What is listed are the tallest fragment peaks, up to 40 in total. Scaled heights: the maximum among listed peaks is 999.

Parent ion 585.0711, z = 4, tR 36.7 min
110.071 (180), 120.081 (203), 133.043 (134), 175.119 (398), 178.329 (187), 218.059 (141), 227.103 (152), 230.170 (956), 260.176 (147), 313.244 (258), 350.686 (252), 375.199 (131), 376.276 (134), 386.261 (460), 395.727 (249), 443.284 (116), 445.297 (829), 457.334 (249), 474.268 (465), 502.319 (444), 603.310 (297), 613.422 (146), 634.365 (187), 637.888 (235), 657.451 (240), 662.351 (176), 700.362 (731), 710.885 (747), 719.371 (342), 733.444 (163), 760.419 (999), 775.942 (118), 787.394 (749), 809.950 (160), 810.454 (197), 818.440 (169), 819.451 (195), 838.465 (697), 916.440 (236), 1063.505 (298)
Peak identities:
ion	m/z
y1	175.12
y3	375.20
y4	474.27
y5	603.31
y6	700.36
y6^2	350.69
y7	787.39
y8	916.44
y9	1063.51
y10^2	710.89
y11^2	760.42
y12^2	809.95
y13^2	838.47
b2	445.30
b3	502.32
b4	662.35
b5	719.37
b6	818.44
b8^2	637.89
b10^2	775.94
b11^2	819.45
b11-H2O^2	810.45
GC[Carbamidomethyl] internal	218.06
PE internal	227.10
VK[TMT6plex] internal	457.33
GVVK[TMT6plex] internal	613.42
VK[TMT6plex]FE internal	733.44
imm(F)	120.08
imm(C(cam))	133.04
intact tag	230.17
Call: SK[TMT6plex]GC[Carbamidomethyl]GVVK[TMT6plex]FESPEVAER (confidence 99%)
Mods: a TMT 6/10/11-plex tag on K2, carbamidomethylation on C4 and a TMT 6/10/11-plex tag on K8; Chemical formula: C96[13C]8H171N25[15N]2O31S; Monoisotopic mass: 2336.2564 Da; Share of listed intensity explained: 84%; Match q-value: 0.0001; Protein match: Heterogeneous nuclear ribonucleoprotein M (HNRNPM, P52272); Location: 691-707; Measured neutral mass: 2336.255 Da; Stretches of unproven order: S1-K2, A15-E16

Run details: Material from Homo sapiens was analysed. Recorded for this sample: material: cultured cells. Protein digestion was performed with trypsin. Instrument: Orbitrap Fusion Lumos (fragmentation by HCD).